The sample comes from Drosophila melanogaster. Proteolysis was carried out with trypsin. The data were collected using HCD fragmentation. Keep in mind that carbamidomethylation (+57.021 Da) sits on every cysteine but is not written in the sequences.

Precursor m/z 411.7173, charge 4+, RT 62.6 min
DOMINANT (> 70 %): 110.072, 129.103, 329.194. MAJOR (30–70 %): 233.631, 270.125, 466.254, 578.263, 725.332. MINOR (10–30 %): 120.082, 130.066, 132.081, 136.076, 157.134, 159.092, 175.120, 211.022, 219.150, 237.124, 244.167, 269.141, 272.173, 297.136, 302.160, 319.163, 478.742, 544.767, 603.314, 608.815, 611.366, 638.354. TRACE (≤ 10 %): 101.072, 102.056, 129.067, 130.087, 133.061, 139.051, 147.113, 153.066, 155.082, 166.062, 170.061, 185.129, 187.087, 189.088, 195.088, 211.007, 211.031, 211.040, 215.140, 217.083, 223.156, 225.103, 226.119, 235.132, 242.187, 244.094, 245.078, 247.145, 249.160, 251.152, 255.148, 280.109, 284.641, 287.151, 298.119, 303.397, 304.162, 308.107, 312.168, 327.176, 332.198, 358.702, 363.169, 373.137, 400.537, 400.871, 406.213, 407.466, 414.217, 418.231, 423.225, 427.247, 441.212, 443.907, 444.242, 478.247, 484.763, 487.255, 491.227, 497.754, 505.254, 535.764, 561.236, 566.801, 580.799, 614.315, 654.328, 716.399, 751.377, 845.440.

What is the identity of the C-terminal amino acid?
That is arginine (R).

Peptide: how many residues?
The peptide has 13 residues.

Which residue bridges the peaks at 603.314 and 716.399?
The gap comes to 113.085. The residue that fits is leucine or isoleucine (L/I), residue mass 113.084.

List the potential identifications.
QWLKDQELHHGPR
Certainty: firm, 99%
Other possibilities: nothing close

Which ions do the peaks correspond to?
{"175.120": "y1 +R", "272.173": "y2 +P", "329.194": "y3 +G", "466.254": "y4 +H", "233.631": "y4²⁺", "603.314": "y5 +H", "302.160": "y5²⁺", "716.399": "y6 +L", "358.702": "y6²⁺", "845.440": "y7 +E", "423.225": "y7²⁺", "487.255": "y8²⁺ +Q", "544.767": "y9²⁺ +D", "608.815": "y10²⁺ +K", "406.213": "y10³⁺", "443.907": "y11³⁺ +L", "255.148": "y2-NH3", "312.168": "y3-NH3", "414.217": "y7-H2O²⁺", "478.247": "y8-H2O²⁺", "478.742": "y8-NH3²⁺", "535.764": "y9-H2O²⁺", "297.136": "b2-H2O", "298.119": "b2-NH3", "654.328": "b5-NH3", "327.176": "b5-H2O²⁺", "580.799": "b9-H2O²⁺", "101.072": "a1", "287.151": "a2", "155.082": "internal GP", "195.088": "internal HG", "223.156": "internal LH-CO", "242.187": "internal LK", "244.094": "internal DQ", "251.152": "internal LH", "373.137": "internal DQE", "102.056": "imm E", "110.072": "imm H", "159.092": "imm W", "444.242": "y11³⁺ 13C"}

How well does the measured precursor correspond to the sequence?
Theoretical m/z 411.7155; mass error +4.4 ppm.

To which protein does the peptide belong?
GM23292p (ND-B17, Q9V3W2), residues 41 to 53 (shared; other genes: 1).

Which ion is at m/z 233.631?
m/z 233.631 is due to y4²⁺, that is, the last 4 residues (HGPR), charge 2+.